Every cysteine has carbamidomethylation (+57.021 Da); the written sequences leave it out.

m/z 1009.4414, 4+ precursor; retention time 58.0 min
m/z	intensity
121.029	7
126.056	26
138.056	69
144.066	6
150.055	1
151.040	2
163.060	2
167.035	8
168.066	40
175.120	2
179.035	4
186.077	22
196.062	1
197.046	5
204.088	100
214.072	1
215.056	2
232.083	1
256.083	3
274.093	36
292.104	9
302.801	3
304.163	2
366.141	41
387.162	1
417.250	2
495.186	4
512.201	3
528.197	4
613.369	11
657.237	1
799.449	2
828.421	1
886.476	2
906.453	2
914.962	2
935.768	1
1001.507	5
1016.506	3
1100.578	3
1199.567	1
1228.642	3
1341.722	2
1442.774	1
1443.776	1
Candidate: SGGNATLQVDSWPVIER with an N-glycan of about 2206 Da, composition not settled
Confidence in the match: 0.90
Assigned peaks:
138.056  ox HexNAc fragment
144.066  ox HexNAc fragment
168.066  ox HexNAc-2H2O
175.120  y(1)
186.077  ox HexNAc-H2O
204.088  ox HexNAc
274.093  ox NeuAc-H2O
292.104  ox NeuAc
304.163  y(2)
366.141  ox HexHexNAc
387.162  b(5)
417.250  y(3)
512.201  ox HexHexNAcFuc
528.197  ox Hex2HexNAc
613.369  y(5)
657.237  ox HexHexNAcNeuAc
799.449  y(6)
828.421  b(9)
886.476  y(7)
914.962  Y0^2
1001.507  y(8)
1016.506  Y1^2
1100.578  y(9)
1228.642  y(10)
1341.722  y(11)
1442.774  y(12)
1443.776  y(12) isotope

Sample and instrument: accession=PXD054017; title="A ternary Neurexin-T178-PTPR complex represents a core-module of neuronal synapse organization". Species in the dataset: Mus musculus and Rattus norvegicus. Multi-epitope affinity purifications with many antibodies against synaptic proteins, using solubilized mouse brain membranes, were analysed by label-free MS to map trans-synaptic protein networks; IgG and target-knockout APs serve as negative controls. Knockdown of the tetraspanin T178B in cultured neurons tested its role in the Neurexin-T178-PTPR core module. enzyme=trypsin. Peptides were fragmented with HCD.